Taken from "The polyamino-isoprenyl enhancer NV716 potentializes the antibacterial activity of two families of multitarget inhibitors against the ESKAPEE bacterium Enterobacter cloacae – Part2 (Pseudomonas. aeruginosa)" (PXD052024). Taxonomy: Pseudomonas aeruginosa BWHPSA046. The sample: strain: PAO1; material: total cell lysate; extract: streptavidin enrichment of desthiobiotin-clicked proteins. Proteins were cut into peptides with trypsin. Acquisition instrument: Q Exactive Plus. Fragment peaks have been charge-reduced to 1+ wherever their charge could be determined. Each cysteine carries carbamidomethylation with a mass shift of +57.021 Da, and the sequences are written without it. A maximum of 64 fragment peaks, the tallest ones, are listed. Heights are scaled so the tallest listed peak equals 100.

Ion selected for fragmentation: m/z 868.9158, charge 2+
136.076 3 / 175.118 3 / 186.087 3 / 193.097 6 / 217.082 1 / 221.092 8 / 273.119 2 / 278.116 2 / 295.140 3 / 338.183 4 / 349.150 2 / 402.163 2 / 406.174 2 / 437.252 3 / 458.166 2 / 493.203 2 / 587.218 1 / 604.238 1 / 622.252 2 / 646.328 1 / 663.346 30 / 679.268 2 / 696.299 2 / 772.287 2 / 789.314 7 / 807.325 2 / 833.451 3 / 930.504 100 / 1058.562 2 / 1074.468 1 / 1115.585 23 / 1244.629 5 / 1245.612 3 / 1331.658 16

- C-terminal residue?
  Arginine [R].

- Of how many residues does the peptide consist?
  Peptide length = 16 residues.

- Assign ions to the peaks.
  m/z 175.118: y1 +R
m/z 338.183: y2 +Y
m/z 437.252: y3 +V
m/z 663.346: y5 +PE
m/z 833.451: y7 +GL
m/z 930.504: y8 +P
m/z 1058.562: y9 +Q
m/z 1115.585: y10 +G
m/z 1244.629: y11 +E
m/z 1331.658: y12 +S
m/z 221.092: b2 +GY
m/z 278.116: b3 +G
m/z 406.174: b4 +Q
m/z 493.203: b5 +S
m/z 622.252: b6 +E
m/z 679.268: b7 +G
m/z 807.325: b8 +Q
m/z 604.238: b6-H2O
m/z 789.314: b8-H2O
m/z 193.097: a2
m/z 186.087: internal GQ
m/z 217.082: internal SE
m/z 273.119: internal GQS
m/z 349.150: internal YGQ
m/z 402.163: internal GQSE
m/z 136.076: Imm-Y

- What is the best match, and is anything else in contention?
    GYGQSEGQPGLPEVYR, 99%

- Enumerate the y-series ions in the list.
  y1, y2, y3, y5, y7, y8, y9, y10, y11 and y12.

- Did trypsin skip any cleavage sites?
  None.

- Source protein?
  Aminoacrylate hydrolase RutD (rutD_3, A0A5E5R654), residues 105 to 120; the same sequence is also encoded elsewhere (other genes: 1).